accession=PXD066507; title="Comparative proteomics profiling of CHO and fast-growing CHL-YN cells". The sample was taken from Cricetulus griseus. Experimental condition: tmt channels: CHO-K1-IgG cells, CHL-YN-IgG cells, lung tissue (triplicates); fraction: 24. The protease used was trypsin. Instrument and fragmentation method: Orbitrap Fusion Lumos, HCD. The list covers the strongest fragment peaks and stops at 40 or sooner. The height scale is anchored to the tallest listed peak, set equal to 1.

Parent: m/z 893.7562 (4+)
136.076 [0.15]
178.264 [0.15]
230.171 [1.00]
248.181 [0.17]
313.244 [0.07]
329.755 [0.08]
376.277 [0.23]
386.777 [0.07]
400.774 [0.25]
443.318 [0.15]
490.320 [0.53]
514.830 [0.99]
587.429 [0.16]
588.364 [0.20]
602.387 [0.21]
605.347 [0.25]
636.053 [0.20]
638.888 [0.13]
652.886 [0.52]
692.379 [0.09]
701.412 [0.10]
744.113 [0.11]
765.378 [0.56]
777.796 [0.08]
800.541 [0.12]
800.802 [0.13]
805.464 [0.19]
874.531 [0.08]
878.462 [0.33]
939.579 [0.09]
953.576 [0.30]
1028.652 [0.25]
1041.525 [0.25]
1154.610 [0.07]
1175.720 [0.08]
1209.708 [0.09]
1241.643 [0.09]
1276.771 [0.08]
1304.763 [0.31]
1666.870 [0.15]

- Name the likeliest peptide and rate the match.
  (tmt)-K(tmt)VNIDFEPFK(tmt)PINTSLYLC(cam)DNK(tmt)
Match confidence: confident

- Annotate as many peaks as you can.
  136.08 → immonium Y
230.17 → cleaved tag
376.28 → y1
400.77 → b3++
490.32 → y2
514.83 → b5++
587.43 → b1
588.36 → b6++
602.39 → internal-PFK(tmt)
605.35 → y3
636.05 → b10+++
652.89 → b7++
701.41 → b8++
744.11 → b13+++
765.38 → y4
777.80 → b14+++
800.54 → b3
878.46 → y5
953.58 → b10++
1028.65 → b5
1041.53 → y6
1154.61 → y7
1175.72 → b6
1209.71 → b15++
1241.64 → y8
1276.77 → a7
1304.76 → b7
1666.87 → y12

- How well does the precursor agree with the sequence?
  The calculated m/z comes out at 893.7556, for an error of +0.7 ppm.

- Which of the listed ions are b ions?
  b1, b3, b5, b6, b7, b8, b10, b13, b14 and b15.

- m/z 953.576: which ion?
  Peak at m/z 953.576, assigned b10++: the first 10 residues (KVNIDFEPFK), charge 2+.